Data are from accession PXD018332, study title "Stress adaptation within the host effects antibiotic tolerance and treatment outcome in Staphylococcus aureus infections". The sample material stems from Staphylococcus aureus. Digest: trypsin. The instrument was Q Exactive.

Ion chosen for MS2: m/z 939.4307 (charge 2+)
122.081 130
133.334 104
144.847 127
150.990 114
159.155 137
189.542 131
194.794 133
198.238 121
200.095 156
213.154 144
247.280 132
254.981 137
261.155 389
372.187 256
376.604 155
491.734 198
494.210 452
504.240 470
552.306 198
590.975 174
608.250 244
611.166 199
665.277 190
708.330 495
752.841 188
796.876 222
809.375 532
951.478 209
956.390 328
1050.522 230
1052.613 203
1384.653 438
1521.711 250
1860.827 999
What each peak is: 261.16 [y2 +NK], 504.24 [y4 +NE], 708.33 [y6 +GF], 809.38 [y7 +T], 1050.52 [y9 +QL], 1384.65 [y12 +NGY], 1521.71 [y13 +H], 796.88 [y14^2+ +A], 494.21 [b5], 608.25 [b6 +N], 665.28 [b7 +G], 956.39 [b9 +YQ], 372.19 [y3-18], 752.84 [y13-17^2+]
Best candidate: NGNAHNGYQLTGFNENK
Assignment confidence: confident, 99%
Elemental formula: C79H116N26O28
Explained intensity: 55%
Bond coverage: 11 of 16
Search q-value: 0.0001
Precursor neutral mass: 1876.847 Da
Order not fixed by the main ion series: N1-N3, G12-F13, N14-E15, N16-K17